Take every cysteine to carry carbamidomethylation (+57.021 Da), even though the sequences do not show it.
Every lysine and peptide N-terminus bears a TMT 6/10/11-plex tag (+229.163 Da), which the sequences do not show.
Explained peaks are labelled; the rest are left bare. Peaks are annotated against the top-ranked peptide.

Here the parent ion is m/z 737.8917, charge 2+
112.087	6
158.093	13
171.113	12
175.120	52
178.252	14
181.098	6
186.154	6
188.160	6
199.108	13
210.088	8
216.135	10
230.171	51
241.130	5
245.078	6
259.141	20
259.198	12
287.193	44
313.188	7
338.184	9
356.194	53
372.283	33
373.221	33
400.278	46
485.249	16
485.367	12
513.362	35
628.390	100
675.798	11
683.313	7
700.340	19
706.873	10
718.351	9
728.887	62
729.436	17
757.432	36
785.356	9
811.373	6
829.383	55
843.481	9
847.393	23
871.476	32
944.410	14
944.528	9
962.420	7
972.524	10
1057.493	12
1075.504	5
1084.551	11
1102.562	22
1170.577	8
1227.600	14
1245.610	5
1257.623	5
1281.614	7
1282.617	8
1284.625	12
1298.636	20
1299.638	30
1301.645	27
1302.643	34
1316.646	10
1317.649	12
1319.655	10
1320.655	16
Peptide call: unknown

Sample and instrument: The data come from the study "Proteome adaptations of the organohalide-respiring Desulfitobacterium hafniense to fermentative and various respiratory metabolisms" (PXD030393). Species: Desulfitobacterium hafniense DCB-2. The proteins were cleaved with trypsin. Acquisition: HCD on Orbitrap Fusion Lumos.